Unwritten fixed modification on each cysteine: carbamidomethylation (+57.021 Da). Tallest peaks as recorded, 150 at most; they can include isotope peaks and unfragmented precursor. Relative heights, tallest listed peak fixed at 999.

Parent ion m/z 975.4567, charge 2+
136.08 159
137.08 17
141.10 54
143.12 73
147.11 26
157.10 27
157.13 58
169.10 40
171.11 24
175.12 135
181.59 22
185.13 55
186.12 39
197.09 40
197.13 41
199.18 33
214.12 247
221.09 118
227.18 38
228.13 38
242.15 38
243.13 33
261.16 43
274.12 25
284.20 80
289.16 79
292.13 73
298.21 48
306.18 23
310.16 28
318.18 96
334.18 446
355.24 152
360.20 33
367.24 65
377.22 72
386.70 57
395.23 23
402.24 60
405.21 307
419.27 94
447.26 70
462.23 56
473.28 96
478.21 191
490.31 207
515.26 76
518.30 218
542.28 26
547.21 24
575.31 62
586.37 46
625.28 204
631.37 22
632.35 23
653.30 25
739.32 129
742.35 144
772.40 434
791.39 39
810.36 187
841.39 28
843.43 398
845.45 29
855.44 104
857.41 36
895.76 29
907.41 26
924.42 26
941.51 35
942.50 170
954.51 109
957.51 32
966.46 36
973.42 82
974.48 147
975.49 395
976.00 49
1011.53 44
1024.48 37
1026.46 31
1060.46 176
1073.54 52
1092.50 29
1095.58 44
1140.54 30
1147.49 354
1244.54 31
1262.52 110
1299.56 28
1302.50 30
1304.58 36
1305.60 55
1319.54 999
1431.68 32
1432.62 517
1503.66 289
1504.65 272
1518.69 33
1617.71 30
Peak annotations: 147.11 [y1]; 261.16 [y3]; 318.18 [y4]; 478.21 [y5]; 625.28 [y6]; 739.32 [y7]; 810.36 [y8]; 973.42 [y9]; 1060.46 [y10]; 1147.49 [y11]; 1262.52 [y12]; 1319.54 [y13]; 1432.62 [y14]; 1503.66 [y15]; 221.09 [b2]; 334.18 [b3]; 447.26 [b4]; 518.30 [b5]; 186.12 [y2-H2O]; 1302.50 [y13-NH3]; 306.18 [a3]; 419.27 [a4]; 490.31 [a5]; 966.46 [parent-H2O^2]; 143.12 [GI-CO internal]; 157.13 [IA-CO internal]; 171.11 [GI internal]; 185.13 [IA internal]; 199.18 [II-CO internal]; 227.18 [II internal]; 242.15 [ALG internal]; 284.20 [GII internal]; 298.21 [IIA internal]; 355.24 [GIIA internal]; 136.08 [immonium Y]; 137.08 [immonium Y isotope]; 1504.65 [y15 isotope]
Ranking:
* YGIIALGDSSYANFCGGGK [99%]
Modified residues: only the fixed ones; Formula: C86H128N22O28S; Backbone bonds with an ion: 16 of 18; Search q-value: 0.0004; Residues the ladder does not order: Y1-G2

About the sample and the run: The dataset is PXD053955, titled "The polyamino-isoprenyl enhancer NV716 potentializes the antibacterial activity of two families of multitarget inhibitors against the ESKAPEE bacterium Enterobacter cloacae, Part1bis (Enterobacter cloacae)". The sample material stems from Enterobacter cloacae. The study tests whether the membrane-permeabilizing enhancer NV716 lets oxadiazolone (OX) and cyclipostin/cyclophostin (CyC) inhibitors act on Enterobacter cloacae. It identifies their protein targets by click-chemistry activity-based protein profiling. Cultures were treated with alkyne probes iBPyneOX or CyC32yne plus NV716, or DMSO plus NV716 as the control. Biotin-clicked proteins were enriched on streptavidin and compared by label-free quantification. The sample: strain: ATCC 23355; material: cell lysate; extract: streptavidin enrichment of click-labelled proteins. Digestion enzyme: trypsin. The mass spectrometer used for acquisition was Q Exactive Plus. Where isotope peaks gave a fragment's charge, it was converted to its singly charged m/z.